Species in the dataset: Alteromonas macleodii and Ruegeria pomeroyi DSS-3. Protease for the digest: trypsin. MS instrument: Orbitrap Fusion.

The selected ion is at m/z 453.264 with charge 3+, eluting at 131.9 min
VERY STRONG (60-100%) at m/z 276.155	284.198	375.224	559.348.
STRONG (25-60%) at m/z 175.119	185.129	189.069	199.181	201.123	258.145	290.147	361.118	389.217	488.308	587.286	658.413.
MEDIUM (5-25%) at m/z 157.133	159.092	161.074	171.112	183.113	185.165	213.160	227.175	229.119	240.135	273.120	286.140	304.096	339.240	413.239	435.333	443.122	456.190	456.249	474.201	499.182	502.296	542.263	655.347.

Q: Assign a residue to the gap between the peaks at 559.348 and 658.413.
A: Gap of 99.065 observed, consistent with residue mass 99.068 for valine (V).

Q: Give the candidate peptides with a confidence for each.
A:
1) ILGMGDIVALVEK, probability 0.99

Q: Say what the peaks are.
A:
y2 +EK	276.155
y3 +V	375.224
y4 +L	488.308
y5 +A	559.348
y6 +V	658.413
b2 +IL	227.175
b3 +G	284.198
b6 +MGD	587.286
y2-H2O	258.145
a2	199.181
internal AL-CO	157.133
internal GM-CO	161.074
internal LG	171.112
internal AL	185.129
internal IV-CO	185.165
internal GM	189.069
internal DI-CO	201.123
internal IV	213.160
internal DI	229.119
internal GDI	286.140
internal MGD	304.096
internal GMGD	361.118
internal ALVE	413.239

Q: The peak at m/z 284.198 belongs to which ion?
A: The identity of the m/z 284.198 peak is b3: the first 3 residues (ILG), charge 1+.

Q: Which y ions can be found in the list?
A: y2, y3, y4, y5 and y6.

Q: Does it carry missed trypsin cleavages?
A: The peptide contains none.

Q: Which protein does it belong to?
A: Signal recognition particle protein (ffh, Q5LNF9, Ruegeria pomeroyi), residues 295 to 307.